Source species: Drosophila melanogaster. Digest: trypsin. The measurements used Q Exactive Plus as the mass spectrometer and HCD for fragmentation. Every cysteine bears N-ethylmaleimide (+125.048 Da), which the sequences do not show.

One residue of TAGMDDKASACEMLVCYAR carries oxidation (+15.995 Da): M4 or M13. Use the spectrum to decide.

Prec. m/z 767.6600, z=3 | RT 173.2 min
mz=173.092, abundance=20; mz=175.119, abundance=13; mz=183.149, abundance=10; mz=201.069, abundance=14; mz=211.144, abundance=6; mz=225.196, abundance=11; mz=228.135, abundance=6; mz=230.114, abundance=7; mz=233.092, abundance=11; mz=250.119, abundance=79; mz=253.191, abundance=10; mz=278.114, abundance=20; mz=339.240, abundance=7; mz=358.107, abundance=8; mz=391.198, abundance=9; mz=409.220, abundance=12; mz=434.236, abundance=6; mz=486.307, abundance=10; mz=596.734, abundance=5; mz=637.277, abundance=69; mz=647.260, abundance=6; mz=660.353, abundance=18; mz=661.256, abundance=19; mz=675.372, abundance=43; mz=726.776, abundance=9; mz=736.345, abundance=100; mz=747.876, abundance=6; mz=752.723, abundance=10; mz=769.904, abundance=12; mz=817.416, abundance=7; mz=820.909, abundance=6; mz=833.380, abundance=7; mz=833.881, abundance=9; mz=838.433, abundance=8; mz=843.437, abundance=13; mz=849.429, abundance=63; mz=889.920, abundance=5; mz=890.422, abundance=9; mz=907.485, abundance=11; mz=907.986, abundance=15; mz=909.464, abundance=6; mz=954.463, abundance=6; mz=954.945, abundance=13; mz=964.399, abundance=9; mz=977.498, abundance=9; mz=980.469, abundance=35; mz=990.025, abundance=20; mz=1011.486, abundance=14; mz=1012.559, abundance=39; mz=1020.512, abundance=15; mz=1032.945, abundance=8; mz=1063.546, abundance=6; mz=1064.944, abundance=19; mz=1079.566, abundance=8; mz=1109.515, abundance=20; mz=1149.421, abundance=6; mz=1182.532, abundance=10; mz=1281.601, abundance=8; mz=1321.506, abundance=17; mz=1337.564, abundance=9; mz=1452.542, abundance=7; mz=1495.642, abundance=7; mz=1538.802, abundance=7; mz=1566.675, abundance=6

Agreement with b12^2+ at 661.256, y7 at 980.469 and y8 at 1109.515 is found for M4 but not for M13. It sits on M4: TAGM(ox)DDKASACEMLVCYAR.

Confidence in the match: firm, 99%
Matched peaks: {"173.092": "b2", "175.119": "y1", "230.114": "b3", "358.107": "int(CE)", "409.220": "y3", "596.734": "b11^2+", "637.277": "y4", "661.256": "b12^2+", "726.776": "b13^2+", "736.345": "y5", "849.429": "y6", "964.399": "b10", "980.469": "y7", "1032.945": "y17-CH4SO^2+", "1064.944": "y17^2+", "1109.515": "y8", "1321.506": "b12", "1337.564": "y9", "1452.542": "b13", "1495.642": "y11", "1566.675": "y12"}